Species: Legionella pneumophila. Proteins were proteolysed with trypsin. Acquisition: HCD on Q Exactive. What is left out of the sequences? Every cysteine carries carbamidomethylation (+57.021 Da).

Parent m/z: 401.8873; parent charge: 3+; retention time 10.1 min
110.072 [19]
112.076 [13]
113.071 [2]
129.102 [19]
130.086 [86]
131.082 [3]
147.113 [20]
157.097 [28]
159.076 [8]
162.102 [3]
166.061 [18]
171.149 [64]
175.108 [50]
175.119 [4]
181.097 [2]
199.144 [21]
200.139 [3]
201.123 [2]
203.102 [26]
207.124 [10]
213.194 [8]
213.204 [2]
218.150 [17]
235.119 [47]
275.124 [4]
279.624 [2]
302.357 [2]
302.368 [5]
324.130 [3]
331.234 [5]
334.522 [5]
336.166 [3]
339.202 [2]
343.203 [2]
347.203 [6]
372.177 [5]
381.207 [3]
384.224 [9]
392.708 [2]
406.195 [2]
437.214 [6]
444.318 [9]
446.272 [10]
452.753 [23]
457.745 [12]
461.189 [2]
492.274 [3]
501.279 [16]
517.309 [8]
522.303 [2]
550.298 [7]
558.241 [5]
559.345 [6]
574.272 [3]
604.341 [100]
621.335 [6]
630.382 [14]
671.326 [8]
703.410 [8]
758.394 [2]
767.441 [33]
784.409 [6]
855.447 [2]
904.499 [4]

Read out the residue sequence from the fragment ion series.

Precursor m/z 401.8873 at 3+ works out to 1202.640 Da neutral mass.

The y ions, taken from the C-terminus, build up from water plus a proton (19.018):
y1 147.113: +128.095 = K
y2 218.150: +71.037 = A
y3 331.234: +113.084 = L/I
y4 444.318: +113.084 = L/I
y5 559.345: +115.027 = D
y6 630.382: +71.037 = A
y7 767.441: +137.059 = H
y8 904.499: +137.058 = H
What remains between the final y ion and the whole peptide (MH+)? 299.15 = a gap (could be L/I + W, in either order)

b ions: N-terminus first, starting mass one proton (1.007):
b2 203.102: +202.095 = a gap (could be A + M, or T + T, in either order)
b4 437.214: +234.112 = a gap (could be A + Y, or F + S, or H + P, in either order)
b5 574.272: +137.058 = H

The complement of y 904.499 lies 97.05 from b 203.102: P

That gives (202.095 Da)PHHADLLAK; these steps do not settle the rest. Mass does not tell L from I, so L stands for either.

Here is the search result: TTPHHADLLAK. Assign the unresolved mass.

202.095 = TT (calculated 202.095)
Peptide mass: 1202.641 Da (calculated).

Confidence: confident
Fragment ions:
mz,ion
110.07,immonium H
129.10,y1-18
130.09,y1-17
147.11,y1
175.11,a2
200.14,y2-18
201.12,y2-17
203.10,b2
207.12,internal PH-28
218.15,y2
235.12,internal PH
275.12,internal HH
324.13,internal HAD
331.23,y3
334.52,y9^3
336.17,internal TPH
372.18,internal PHH
384.22,y7^2
437.21,b4
444.32,y4
452.75,y8^2
461.19,internal HHAD
492.27,y9-18^2
501.28,y9^2
558.24,internal PHHAD
559.35,y5
574.27,b5
630.38,y6
671.33,internal PHHADL
767.44,y7
904.50,y8